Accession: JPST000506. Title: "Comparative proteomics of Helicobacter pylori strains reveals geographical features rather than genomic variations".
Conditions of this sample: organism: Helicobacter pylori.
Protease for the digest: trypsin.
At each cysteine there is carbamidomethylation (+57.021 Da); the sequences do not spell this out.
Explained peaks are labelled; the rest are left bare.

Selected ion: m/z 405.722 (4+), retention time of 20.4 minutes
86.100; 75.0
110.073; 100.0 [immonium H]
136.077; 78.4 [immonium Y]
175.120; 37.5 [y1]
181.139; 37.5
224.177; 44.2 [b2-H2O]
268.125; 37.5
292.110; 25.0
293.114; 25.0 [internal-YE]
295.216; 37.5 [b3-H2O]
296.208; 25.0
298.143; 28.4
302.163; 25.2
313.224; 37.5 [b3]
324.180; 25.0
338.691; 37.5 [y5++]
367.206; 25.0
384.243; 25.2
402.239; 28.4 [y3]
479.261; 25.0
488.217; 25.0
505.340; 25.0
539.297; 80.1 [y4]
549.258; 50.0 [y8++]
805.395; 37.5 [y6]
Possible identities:
1. KIAPLYEEHHQVR, probability 99%
Modified residues: none; Calculated monoisotopic mass: 1618.8580 Da; Share of listed intensity explained: 60%; Backbone bonds with an ion: 7 of 12; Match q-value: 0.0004